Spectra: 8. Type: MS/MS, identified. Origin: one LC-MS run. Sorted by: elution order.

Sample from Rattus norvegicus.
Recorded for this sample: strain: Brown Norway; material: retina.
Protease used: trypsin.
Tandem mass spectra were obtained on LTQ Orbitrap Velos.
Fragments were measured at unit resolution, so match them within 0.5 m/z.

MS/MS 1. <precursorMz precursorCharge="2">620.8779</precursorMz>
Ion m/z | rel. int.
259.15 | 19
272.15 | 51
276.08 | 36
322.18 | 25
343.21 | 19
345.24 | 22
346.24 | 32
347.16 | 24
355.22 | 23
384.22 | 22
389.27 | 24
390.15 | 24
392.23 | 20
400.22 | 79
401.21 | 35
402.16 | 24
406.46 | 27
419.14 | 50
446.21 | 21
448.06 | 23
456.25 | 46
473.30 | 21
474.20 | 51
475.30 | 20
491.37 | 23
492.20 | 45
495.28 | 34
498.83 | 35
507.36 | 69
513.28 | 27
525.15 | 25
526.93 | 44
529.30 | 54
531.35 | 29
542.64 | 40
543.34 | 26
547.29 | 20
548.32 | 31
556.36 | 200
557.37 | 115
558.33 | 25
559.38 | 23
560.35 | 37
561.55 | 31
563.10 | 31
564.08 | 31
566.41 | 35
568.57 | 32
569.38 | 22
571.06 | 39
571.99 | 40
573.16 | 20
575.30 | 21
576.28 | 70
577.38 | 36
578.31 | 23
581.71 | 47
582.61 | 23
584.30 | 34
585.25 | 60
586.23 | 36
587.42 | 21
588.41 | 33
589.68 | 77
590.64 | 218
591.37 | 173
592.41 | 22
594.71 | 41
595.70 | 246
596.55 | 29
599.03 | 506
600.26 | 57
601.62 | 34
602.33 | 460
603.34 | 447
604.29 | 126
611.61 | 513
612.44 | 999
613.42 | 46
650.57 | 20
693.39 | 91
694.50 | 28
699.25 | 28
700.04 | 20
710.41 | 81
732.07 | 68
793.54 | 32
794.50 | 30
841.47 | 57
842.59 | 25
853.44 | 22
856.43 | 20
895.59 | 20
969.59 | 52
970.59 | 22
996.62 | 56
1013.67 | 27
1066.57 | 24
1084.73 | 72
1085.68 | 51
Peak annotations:
* 272.15 = y(2)
* 400.22 = y(3)
* 556.36 = y(4)
* 710.41 = y(6)
* 1013.67 = y(9)
* 531.35 = b(5)
* 841.47 = b(8)
* 969.59 = b(9)
* 1066.57 = b(10)
* 693.39 = y(6)-NH3
* 513.28 = b(5)-H2O
* 611.61 = precursor-H2O^2
* 694.50 = y(6)-NH3 isotope
* 842.59 = b(8) isotope
* 970.59 = b(9) isotope
Best match: KVTTTPGRKPR - confident
Molecular formula: C53H97N19O15 | Error: +0.1 ppm | Matched intensity: 18%

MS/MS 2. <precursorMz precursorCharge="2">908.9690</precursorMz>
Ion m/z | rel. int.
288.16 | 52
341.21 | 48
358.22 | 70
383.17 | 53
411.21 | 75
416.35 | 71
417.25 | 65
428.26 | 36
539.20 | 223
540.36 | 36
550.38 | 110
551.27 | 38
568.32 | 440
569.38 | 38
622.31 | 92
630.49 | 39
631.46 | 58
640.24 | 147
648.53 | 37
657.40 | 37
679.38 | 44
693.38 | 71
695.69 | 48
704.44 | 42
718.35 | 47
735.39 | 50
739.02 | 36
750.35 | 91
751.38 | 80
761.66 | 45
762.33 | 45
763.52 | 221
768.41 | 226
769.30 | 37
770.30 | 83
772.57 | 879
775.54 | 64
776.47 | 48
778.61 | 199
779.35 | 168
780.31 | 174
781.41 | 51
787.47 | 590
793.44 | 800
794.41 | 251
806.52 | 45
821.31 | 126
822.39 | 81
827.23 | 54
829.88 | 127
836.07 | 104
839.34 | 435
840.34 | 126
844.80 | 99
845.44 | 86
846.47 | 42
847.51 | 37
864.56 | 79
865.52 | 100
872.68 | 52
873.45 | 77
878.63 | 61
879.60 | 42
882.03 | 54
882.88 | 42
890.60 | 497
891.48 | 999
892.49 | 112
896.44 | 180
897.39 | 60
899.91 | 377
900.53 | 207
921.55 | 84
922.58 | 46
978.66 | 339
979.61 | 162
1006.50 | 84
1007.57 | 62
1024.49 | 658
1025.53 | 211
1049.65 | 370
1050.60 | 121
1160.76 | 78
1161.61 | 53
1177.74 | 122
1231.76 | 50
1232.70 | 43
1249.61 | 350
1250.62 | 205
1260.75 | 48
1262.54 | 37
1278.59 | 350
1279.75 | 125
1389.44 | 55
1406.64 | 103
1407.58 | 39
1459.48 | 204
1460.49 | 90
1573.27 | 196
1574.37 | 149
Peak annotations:
* 358.22 = y(3)
* 568.32 = y(5)
* 793.44 = y(7)
* 921.55 = y(8)
* 978.66 = y(9)
* 1049.65 = y(10)
* 1177.74 = y(11)
* 1278.59 = y(12)
* 1406.64 = y(13)
* 772.57 = y(14)^2
* 829.88 = y(15)^2
* 873.45 = y(16)^2
* 411.21 = b(4)
* 539.20 = b(5)
* 640.24 = b(6)
* 768.41 = b(7)
* 839.34 = b(8)
* 896.44 = b(9)
* 1024.49 = b(10)
* 1249.61 = b(12)
* 787.47 = b(15)^2
* 836.07 = b(16)^2
* 341.21 = y(3)-NH3
* 550.38 = y(5)-H2O
* 679.38 = y(6)-NH3
* 775.54 = y(7)-H2O
* 1260.75 = y(12)-H2O
* 763.52 = y(14)-H2O^2
* 622.31 = b(6)-H2O
* 750.35 = b(7)-H2O
* 821.31 = b(8)-H2O
* 1006.50 = b(10)-H2O
* 383.17 = a(4)
* 899.91 = precursor-H2O^2
* 540.36 = b(5) isotope
* 569.38 = y(5) isotope
* 769.30 = b(7) isotope
* 794.41 = y(7) isotope
* 822.39 = b(8)-H2O isotope
* 840.34 = b(8) isotope
* 897.39 = b(9) isotope
* 922.58 = y(8) isotope
* 979.61 = y(9) isotope
* 1025.53 = b(10) isotope
* 1050.60 = y(10) isotope
* 1250.62 = b(12) isotope
* 1279.75 = y(12) isotope
* 1407.58 = y(13) isotope
Best match: ASDHQTQAGKPQPLNPK - confident
Molecular formula: C77H125N25O26 | Error: +0.4 ppm | Matched intensity: 65%

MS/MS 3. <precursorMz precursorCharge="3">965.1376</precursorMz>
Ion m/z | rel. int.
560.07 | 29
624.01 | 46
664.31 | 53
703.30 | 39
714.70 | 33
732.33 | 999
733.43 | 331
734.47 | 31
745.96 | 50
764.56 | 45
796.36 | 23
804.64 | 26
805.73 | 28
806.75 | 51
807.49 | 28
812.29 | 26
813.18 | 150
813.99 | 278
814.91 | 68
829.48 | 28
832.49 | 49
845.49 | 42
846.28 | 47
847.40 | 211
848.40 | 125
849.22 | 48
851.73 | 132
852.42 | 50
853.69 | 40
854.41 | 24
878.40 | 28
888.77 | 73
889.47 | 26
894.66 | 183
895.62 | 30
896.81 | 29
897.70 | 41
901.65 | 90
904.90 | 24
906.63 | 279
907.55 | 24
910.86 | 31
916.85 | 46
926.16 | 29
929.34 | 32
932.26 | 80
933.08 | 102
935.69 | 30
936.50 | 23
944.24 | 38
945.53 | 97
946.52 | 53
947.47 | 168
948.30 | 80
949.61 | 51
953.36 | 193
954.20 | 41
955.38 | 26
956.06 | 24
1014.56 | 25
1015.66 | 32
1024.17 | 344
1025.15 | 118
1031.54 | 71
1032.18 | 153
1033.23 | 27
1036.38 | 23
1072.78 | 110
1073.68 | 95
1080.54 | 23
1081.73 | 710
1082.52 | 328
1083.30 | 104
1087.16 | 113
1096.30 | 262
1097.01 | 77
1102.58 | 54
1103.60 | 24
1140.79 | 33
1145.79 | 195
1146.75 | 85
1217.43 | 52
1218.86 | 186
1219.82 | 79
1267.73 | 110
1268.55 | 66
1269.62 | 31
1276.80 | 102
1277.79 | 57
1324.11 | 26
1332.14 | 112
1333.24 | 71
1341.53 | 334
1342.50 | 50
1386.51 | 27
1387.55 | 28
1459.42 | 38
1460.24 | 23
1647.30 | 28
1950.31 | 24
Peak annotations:
* 732.33 = y(6)
* 847.40 = y(7)
* 813.99 = y(13)^2
* 906.63 = y(15)^2
* 1031.54 = y(17)^2
* 1096.30 = y(18)^2
* 1145.79 = y(19)^2
* 1218.86 = y(20)^2
* 813.18 = y(20)^3
* 1276.80 = y(21)^2
* 851.73 = y(21)^3
* 1341.53 = y(22)^2
* 894.66 = y(22)^3
* 932.26 = y(23)^3
* 703.30 = b(6)
* 832.49 = b(7)
* 945.53 = b(8)
* 1267.73 = b(11)
* 1024.17 = b(17)^2
* 1081.73 = b(18)^2
* 1087.16 = y(18)-H2O^2
* 1332.14 = y(22)-H2O^2
* 1072.78 = b(18)-H2O^2
* 733.43 = y(6) isotope
* 848.40 = y(7) isotope
* 946.52 = b(8) isotope
* 1268.55 = b(11) isotope
Best match: VLEDFVEIHGKHNERQDDHGYISR - confident
Molecular formula: C125H189N39O41 | Error: +0.2 ppm | Matched intensity: 60%

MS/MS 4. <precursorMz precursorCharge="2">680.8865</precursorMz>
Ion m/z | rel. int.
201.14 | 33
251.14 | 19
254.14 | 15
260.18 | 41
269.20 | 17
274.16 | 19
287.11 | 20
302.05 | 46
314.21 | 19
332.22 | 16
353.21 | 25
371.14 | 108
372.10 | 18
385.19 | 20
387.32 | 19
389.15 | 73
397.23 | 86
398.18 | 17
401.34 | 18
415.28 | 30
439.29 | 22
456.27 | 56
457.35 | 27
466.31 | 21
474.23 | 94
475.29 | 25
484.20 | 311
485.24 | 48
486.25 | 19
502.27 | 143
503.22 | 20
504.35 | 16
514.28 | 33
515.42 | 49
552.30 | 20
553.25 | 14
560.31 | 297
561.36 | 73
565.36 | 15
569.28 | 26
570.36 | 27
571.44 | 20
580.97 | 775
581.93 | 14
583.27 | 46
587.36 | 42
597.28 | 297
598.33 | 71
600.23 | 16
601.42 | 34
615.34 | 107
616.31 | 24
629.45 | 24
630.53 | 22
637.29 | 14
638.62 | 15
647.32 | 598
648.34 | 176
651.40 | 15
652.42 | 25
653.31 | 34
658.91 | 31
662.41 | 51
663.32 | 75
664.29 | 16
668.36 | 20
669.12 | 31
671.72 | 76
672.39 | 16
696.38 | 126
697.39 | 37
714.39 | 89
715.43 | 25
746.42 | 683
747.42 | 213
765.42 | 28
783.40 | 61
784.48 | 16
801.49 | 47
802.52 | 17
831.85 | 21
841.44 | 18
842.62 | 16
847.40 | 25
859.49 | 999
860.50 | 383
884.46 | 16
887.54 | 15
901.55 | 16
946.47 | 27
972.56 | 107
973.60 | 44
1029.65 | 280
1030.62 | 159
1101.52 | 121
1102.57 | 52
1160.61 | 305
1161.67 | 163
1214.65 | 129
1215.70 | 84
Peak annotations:
* 260.18 = y(2)
* 397.23 = y(3)
* 560.31 = y(4)
* 647.32 = y(5)
* 746.42 = y(6)
* 859.49 = y(7)
* 972.56 = y(8)
* 1029.65 = y(9)
* 515.42 = y(9)^2
* 1160.61 = y(10)
* 580.97 = y(10)^2
* 201.14 = b(2)
* 389.15 = b(4)
* 502.27 = b(5)
* 615.34 = b(6)
* 714.39 = b(7)
* 801.49 = b(8)
* 1101.52 = b(10)
* 1214.65 = b(11)
* 371.14 = b(4)-H2O
* 484.20 = b(5)-H2O
* 597.28 = b(6)-H2O
* 696.38 = b(7)-H2O
* 783.40 = b(8)-H2O
* 946.47 = b(9)-H2O
* 474.23 = a(5)
* 587.36 = a(6)
* 372.10 = b(4)-H2O isotope
* 398.18 = y(3) isotope
* 503.22 = b(5) isotope
* 561.36 = y(4) isotope
* 598.33 = b(6)-H2O isotope
* 616.31 = b(6) isotope
* 648.34 = y(5) isotope
* 697.39 = b(7)-H2O isotope
* 715.43 = b(7) isotope
* 747.42 = y(6) isotope
* 784.48 = b(8)-H2O isotope
* 802.52 = b(8) isotope
* 860.50 = y(7) isotope
* 973.60 = y(8) isotope
* 1030.62 = y(9) isotope
* 1102.57 = b(10) isotope
* 1161.67 = y(10) isotope
* 1215.70 = b(11) isotope
Best match: TVMGILVSYHIK - confident
Molecular formula: C63H105N15O16S | Error: +0.0 ppm | Matched intensity: 84%

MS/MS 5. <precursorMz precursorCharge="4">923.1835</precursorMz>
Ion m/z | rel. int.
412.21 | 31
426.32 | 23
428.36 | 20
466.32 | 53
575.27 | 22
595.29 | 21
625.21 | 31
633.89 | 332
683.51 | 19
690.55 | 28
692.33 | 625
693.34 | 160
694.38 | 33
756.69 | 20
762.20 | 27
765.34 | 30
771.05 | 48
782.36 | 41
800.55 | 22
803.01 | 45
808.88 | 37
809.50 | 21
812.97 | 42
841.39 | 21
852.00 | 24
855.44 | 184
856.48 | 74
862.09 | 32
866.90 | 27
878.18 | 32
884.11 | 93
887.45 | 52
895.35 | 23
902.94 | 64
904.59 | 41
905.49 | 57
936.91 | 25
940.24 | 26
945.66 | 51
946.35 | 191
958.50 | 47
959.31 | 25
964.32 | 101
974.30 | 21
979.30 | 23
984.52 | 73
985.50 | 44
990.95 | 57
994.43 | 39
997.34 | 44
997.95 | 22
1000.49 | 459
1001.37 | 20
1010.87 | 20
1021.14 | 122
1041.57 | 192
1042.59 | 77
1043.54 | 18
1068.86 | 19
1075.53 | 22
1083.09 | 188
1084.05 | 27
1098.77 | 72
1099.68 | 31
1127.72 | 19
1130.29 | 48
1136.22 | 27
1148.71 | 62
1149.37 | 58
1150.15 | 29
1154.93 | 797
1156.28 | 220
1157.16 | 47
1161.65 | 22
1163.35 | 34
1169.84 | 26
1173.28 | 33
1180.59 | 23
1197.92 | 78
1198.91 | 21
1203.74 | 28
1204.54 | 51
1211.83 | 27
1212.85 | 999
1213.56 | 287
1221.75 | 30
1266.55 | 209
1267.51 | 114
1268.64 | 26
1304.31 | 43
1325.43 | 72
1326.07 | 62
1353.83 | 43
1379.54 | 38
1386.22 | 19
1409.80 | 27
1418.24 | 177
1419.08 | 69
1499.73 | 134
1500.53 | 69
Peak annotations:
* 466.32 = y(3)
* 595.29 = y(4)
* 692.33 = y(5)
* 855.44 = y(6)
* 984.52 = y(7)
* 1041.57 = y(8)
* 1266.55 = y(10)
* 633.89 = y(10)^2
* 1221.75 = y(20)^2
* 964.32 = y(23)^3
* 1021.14 = y(25)^3
* 1083.09 = y(26)^3
* 1154.93 = y(29)^3
* 800.55 = b(8)
* 1156.28 = b(20)^2
* 1212.85 = b(21)^2
* 884.11 = b(23)^3
* 1353.83 = b(24)^2
* 1418.24 = b(25)^2
* 1499.73 = b(26)^2
* 1000.49 = b(26)^3
* 693.34 = y(5) isotope
* 856.48 = y(6) isotope
* 985.50 = y(7) isotope
* 1267.51 = y(10) isotope
Best match: VEGGTWAVYERPNFSGHM(+15.99)YILPQGEYPEYQR - confident
Molecular formula: C168H237N43O50S | Error: +0.1 ppm | Matched intensity: 64%

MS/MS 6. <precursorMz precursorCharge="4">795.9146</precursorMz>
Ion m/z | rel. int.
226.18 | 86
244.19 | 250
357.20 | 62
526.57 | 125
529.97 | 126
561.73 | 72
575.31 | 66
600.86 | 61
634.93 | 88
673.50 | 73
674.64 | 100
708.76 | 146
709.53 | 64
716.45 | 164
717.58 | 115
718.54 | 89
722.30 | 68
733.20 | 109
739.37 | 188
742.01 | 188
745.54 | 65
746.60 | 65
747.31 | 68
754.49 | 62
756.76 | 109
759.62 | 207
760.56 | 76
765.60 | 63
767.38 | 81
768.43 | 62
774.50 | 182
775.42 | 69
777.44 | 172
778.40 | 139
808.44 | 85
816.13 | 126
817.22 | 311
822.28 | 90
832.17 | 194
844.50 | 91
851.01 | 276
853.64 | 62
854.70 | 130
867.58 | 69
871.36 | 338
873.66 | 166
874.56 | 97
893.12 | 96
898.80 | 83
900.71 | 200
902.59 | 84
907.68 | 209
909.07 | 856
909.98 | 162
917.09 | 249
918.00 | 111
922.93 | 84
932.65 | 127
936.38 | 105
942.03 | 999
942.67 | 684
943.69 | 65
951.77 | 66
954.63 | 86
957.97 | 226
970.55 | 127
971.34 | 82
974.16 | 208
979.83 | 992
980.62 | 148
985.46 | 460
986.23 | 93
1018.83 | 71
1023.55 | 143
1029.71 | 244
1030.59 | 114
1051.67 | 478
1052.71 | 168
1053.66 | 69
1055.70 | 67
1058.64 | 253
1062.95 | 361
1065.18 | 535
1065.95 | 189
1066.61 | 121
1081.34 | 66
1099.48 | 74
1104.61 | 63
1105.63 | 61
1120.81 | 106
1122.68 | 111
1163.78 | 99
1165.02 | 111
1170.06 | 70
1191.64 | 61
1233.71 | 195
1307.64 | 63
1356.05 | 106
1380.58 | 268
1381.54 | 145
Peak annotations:
* 575.31 = y(5)
* 674.64 = y(11)^2
* 832.17 = y(14)^2
* 942.03 = y(16)^2
* 822.28 = y(21)^3
* 974.16 = b(18)^2
* 244.19 = y(2)-NH3
Best match: M(+15.99)GKLISATVHEDGYEVSIRLNYIQVSNK - probable
Molecular formula: C139H226N38O45S | Error: +0.2 ppm | Matched intensity: 11%

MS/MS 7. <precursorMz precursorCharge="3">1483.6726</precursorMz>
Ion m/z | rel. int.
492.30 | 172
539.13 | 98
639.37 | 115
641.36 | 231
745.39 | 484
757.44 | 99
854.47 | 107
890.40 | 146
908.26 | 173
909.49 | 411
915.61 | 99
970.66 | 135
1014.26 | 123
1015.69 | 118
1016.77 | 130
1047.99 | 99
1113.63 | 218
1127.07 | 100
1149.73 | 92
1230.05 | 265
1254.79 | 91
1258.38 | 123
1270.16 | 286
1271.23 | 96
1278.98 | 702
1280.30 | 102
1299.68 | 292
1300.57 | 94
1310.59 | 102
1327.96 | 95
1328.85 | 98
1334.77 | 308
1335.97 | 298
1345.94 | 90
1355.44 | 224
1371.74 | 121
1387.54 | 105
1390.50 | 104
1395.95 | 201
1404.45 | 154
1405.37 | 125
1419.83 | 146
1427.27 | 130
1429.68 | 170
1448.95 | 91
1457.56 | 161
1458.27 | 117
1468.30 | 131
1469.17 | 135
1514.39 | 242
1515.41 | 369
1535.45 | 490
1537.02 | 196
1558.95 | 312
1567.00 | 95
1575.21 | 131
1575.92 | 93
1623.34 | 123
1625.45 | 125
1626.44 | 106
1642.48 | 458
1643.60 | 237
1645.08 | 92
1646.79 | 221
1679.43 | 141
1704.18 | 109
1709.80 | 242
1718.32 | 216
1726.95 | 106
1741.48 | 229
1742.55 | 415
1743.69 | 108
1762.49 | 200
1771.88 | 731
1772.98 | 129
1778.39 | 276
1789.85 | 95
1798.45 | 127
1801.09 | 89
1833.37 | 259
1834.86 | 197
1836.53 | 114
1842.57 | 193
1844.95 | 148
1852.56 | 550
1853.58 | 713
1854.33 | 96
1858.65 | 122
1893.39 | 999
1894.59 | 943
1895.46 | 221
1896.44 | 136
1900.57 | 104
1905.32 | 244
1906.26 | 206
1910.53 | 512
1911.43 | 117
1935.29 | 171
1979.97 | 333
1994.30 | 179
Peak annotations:
* 1014.26 = y(8)
* 1427.27 = y(12)
* 1514.39 = y(13)
* 1642.48 = y(14)
* 1741.48 = y(15)
* 1278.98 = y(23)^2
* 1457.56 = y(26)^2
* 1558.95 = y(28)^2
* 1679.43 = y(30)^2
* 1852.56 = y(33)^2
* 1910.53 = y(34)^2
* 908.26 = b(8)
* 1404.45 = b(13)
* 1535.45 = b(14)
* 1778.39 = b(16)
* 1893.39 = b(17)
* 1468.30 = b(27)^2
* 1718.32 = b(32)^2
* 1798.45 = b(33)^2
* 1625.45 = y(14)-NH3
* 1405.37 = b(13) isotope
* 1626.44 = y(14)-NH3 isotope
* 1643.60 = y(14) isotope
Best match: KGELSDDYPSLQAMGWDGTEVGSFHVQSGAWVC(+57.02)SQFPGYR - probable
Molecular formula: C197H282N52O63S2 | Error: +1.3 ppm | Matched intensity: 31%

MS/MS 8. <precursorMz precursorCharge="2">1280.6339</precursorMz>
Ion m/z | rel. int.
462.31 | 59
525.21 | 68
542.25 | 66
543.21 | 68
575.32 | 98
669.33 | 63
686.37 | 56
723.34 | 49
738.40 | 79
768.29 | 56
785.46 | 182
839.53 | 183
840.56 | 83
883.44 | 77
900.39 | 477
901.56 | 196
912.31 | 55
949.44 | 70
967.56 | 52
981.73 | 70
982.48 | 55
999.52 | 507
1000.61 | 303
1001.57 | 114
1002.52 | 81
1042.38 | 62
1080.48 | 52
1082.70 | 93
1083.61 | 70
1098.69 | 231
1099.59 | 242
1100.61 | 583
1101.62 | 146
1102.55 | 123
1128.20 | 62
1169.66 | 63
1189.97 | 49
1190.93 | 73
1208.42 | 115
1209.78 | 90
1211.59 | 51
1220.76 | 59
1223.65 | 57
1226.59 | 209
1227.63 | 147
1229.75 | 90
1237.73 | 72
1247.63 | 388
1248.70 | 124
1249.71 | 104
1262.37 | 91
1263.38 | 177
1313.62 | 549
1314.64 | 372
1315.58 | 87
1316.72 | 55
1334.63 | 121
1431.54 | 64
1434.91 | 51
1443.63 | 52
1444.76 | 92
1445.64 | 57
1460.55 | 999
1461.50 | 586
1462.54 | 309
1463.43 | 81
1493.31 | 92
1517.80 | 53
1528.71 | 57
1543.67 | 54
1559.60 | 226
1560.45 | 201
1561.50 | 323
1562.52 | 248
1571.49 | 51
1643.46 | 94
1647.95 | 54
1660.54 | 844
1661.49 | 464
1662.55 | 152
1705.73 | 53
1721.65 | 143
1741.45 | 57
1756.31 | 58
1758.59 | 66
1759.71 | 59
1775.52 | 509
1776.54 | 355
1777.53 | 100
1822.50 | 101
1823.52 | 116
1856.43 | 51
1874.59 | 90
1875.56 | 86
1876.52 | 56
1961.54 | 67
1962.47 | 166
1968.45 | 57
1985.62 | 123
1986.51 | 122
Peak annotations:
* 462.31 = y(4)
* 575.32 = y(5)
* 738.40 = y(6)
* 839.53 = y(7)
* 999.52 = y(8)
* 1098.69 = y(9)
* 1226.59 = y(10)
* 1313.62 = y(11)
* 1460.55 = y(12)
* 1559.60 = y(13)
* 1660.54 = y(14)
* 1775.52 = y(15)
* 542.25 = b(5)
* 686.37 = b(7)
* 785.46 = b(8)
* 900.39 = b(9)
* 1100.61 = b(11)
* 1247.63 = b(12)
* 1334.63 = b(13)
* 1561.50 = b(15)
* 1721.65 = b(16)
* 1080.48 = y(9)-H2O
* 1443.63 = y(12)-NH3
* 525.21 = b(5)-NH3
* 669.33 = b(7)-NH3
* 768.29 = b(8)-NH3
* 883.44 = b(9)-NH3
* 1444.76 = b(14)-H2O
* 1543.67 = b(15)-H2O
* 840.56 = y(7) isotope
* 901.56 = b(9) isotope
* 1000.61 = y(8) isotope
* 1101.62 = b(11) isotope
* 1227.63 = y(10) isotope
* 1248.70 = b(12) isotope
* 1314.64 = y(11) isotope
* 1461.50 = y(12) isotope
* 1560.45 = y(13) isotope
* 1562.52 = b(15) isotope
* 1661.49 = y(14) isotope
* 1776.54 = y(15) isotope
Best match: KVNAEGSVDTVFSQVC(+57.02)TYLDSLK - confident
Molecular formula: C111H178N28O39S | Error: +0.2 ppm | Matched intensity: 68%